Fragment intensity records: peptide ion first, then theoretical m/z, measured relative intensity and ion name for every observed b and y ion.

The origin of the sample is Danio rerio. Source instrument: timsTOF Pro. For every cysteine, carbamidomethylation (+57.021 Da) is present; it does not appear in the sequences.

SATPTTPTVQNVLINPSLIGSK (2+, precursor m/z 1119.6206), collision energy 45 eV
{404.250, 741} [y4] | {458.225, 612} [b5] | {517.334, 370} [y5] | {559.272, 774} [b6] | {701.419, 999} [y7] | {757.373, 177} [b8] | {815.462, 451} [y8] | {856.441, 419} [b9] | {928.546, 500} [y9] | {984.500, 161} [b10]
{1041.630, 758} [y10] | {1197.611, 500} [b12] | {1254.742, 306} [y12]

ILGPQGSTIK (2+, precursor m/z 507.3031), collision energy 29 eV
{260.197, 68} [y2] | {361.245, 159} [y3] | {448.277, 134} [y4] | {505.298, 350} [y5] | {633.357, 142} [y6] | {730.409, 342} [y7] | {754.409, 25} [b8] | {787.431, 999} [y8] | {900.515, 383} [y9]

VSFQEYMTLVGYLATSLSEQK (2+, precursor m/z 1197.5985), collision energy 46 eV
{275.171, 381} [y2] | {404.214, 302} [y3] | {462.235, 302} [b4] | {491.246, 342} [y4] | {591.277, 355} [b5] | {604.330, 618} [y5] | {691.362, 276} [y6] | {754.341, 999} [b6] | {792.410, 250} [y7] | {863.447, 118} [y8]
{885.381, 197} [b7] | {976.531, 394} [y9] | {1099.513, 118} [b9] | {1196.616, 118} [y11] | {1198.581, 500} [b10] | {1255.603, 355} [b11] | {1295.684, 631} [y12] | {1602.787, 118} [b14]

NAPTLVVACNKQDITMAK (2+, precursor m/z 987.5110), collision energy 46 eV
{283.140, 454} [b3] | {349.190, 560} [y3] | {384.188, 711} [b4] | {450.238, 620} [y4] | {497.272, 818} [b5] | {563.322, 197} [y5] | {596.340, 999} [b6] | {678.349, 726} [y6] | {695.409, 636} [b7] | {766.446, 227} [b8]
{806.408, 394} [y7] | {926.476, 484} [b9] | {934.503, 439} [y8] | {1048.546, 741} [y9] | {1208.576, 590} [y10] | {1279.613, 409} [y11] | {1378.682, 151} [y12]

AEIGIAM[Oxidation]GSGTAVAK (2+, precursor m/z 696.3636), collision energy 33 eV
{201.087, 194} [b2] | {218.150, 49} [y2] | {314.171, 410} [b3] | {317.218, 265} [y3] | {371.193, 999} [b4] | {388.255, 216} [y4] | {484.277, 335} [b5] | {489.303, 270} [y5] | {546.325, 54} [y6] | {555.314, 373} [b6]
{633.357, 330} [y7] | {690.378, 729} [y8] | {702.349, 113} [b7] | {759.371, 189} [b8] | {837.413, 346} [y9] | {903.424, 49} [b10] | {908.451, 275} [y10] | {1021.535, 297} [y11] | {1075.509, 167} [b12] | {1078.556, 335} [y12]
{1174.577, 113} [b13] | {1191.640, 70} [y13]

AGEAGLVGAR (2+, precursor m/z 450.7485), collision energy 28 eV
{246.156, 132} [y2] | {258.108, 132} [b3] | {303.178, 587} [y3] | {329.146, 132} [b4] | {386.167, 196} [b5] | {402.246, 847} [y4] | {499.251, 142} [b6] | {515.330, 307} [y5] | {572.352, 489} [y6] | {643.389, 999} [y7]
{772.431, 122} [y8] | {829.453, 199} [y9]